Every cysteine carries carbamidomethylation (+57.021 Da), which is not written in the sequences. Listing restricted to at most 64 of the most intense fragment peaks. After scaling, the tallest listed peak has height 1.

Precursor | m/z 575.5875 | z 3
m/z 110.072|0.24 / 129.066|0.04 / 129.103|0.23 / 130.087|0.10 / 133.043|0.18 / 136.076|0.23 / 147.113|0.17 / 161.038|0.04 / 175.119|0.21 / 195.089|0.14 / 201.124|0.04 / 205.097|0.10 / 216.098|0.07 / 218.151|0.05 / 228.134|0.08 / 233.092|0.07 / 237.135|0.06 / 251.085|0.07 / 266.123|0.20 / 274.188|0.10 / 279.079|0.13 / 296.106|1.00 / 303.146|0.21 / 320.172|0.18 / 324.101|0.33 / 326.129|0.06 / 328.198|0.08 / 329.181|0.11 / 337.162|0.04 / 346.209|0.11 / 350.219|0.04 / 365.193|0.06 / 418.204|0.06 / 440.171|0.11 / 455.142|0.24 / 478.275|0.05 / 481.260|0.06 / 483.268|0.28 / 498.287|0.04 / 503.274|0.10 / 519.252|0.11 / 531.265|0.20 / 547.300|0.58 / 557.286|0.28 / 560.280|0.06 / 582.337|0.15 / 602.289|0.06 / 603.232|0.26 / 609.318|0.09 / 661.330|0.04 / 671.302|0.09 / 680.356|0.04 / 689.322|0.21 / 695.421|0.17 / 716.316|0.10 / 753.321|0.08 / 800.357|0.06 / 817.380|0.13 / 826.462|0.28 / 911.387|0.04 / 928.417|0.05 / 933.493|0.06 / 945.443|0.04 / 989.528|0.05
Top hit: GHMNYLQQSM[Oxidation]TNER
Confidence: firm, 99%
Mods: oxidation on M10
Calculated mass: 1723.7406 Da
Share of listed intensity explained: 23%
Cleavages seen: 9 of 13
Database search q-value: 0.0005
Neutral mass: 1723.741 Da
Assigned peaks: y1 175.119; y3 418.204; y4 519.252; y6 753.321; b2 195.089; b3 326.129; b4 440.171; b5 603.232; b6 716.316; y5-CH4SO 602.289; y6-CH4SO 689.322; y7-CH4SO 817.380; y8-CH4SO 945.443; imm(H) 110.072; imm(Y) 136.076

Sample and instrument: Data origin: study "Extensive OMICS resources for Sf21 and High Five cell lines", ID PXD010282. Species in the dataset: Spodoptera frugiperda and Trichoplusia ni. Proteolysis was carried out with trypsin. Where isotope peaks gave a fragment's charge, it was converted to its singly charged m/z.